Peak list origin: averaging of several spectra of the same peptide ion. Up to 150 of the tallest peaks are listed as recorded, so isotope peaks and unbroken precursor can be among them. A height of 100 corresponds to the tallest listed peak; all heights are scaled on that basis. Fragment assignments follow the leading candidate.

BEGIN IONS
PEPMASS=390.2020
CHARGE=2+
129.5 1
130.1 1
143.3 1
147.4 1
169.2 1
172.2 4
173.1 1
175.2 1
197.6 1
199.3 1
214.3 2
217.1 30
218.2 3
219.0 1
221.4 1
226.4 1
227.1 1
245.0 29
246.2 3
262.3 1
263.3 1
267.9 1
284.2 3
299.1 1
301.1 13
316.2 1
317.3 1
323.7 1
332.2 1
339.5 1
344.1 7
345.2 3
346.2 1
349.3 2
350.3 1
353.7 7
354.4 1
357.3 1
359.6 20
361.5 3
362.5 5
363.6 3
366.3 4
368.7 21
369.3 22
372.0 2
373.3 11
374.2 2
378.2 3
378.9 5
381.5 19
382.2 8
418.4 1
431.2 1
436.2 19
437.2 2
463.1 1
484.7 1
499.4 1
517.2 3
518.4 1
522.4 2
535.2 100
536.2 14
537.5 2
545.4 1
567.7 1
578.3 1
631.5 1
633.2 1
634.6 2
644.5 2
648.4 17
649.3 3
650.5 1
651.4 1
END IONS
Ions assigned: y4 (436.2), y5 (535.2), y6 (648.4), b2 (245.0), b3 (344.1), y5-H2O (517.2), a2 (217.1), y4 M+1 (437.2), y5 M+1 (536.2), y6 M+1 (649.3)
Best candidate: MLVSSDK [98%]
Mods: none
Monoisotopic mass: 778.3895 Da
Backbone bonds with an ion: 3 of 6
Source protein: L-serine dehydratase 1 (sdaA, P16095)
Protein's organism: Escherichia coli
Residues the ladder does not order: S4-K7

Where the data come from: The sample originates from Escherichia coli. Method used for fragmentation: CID. The fragment scans are low resolution (about ±0.5 m/z).